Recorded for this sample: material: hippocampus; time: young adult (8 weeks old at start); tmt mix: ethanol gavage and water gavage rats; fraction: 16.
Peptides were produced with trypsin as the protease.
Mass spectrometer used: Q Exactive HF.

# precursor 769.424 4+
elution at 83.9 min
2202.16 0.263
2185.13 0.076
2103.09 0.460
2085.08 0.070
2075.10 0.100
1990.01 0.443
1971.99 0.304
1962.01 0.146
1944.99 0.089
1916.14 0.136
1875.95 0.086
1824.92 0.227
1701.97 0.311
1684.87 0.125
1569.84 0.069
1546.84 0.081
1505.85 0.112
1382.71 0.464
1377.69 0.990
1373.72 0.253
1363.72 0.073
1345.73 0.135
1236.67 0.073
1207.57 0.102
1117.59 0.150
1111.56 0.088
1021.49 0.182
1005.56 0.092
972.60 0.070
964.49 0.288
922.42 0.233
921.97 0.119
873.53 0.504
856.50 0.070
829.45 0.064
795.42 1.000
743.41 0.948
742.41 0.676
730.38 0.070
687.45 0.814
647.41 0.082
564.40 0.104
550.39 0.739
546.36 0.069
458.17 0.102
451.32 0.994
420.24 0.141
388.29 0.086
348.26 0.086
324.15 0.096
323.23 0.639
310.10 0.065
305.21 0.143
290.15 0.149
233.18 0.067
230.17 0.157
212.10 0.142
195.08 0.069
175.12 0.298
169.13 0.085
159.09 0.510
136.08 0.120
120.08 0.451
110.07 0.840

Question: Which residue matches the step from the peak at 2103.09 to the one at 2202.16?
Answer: Observed difference: 99.07. Matching residue: valine (V). Residue mass: 99.07.

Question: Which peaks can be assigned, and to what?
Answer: immonium H 110.07 | immonium F 120.08 | immonium W 159.09 | intact tag 305.21 | internal WH 324.15 | y1 451.32 | y2 550.39 | y3 687.45 | y4-NH3 856.50 | y4 873.53 | b14²⁺ 921.97 | y5 972.60 | b8 1236.67 | a9 1345.73 | b9 1373.72 | y10 1505.85 | b11 1569.84 | b12 1684.87 | y12 1701.97 | b14-H2O 1824.92 | a15 1962.01 | b15-H2O 1971.99 | b15 1990.01 | a16 2075.10 | b16-H2O 2085.08 | b16 2103.09 | b17-NH3 2185.13 | b17 2202.16

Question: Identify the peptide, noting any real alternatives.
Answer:
  [TMTpro]-NPDMLFTIHPVDGTFLVWHVK[TMTpro] (prob. 0.99)
Probably mixed in: [TMTpro]-DLFDPIIEDR [z=2] - y1 175.12 | y2 290.15 | y6 742.41 | b4 795.42 | b6 1005.56 | y9 1117.59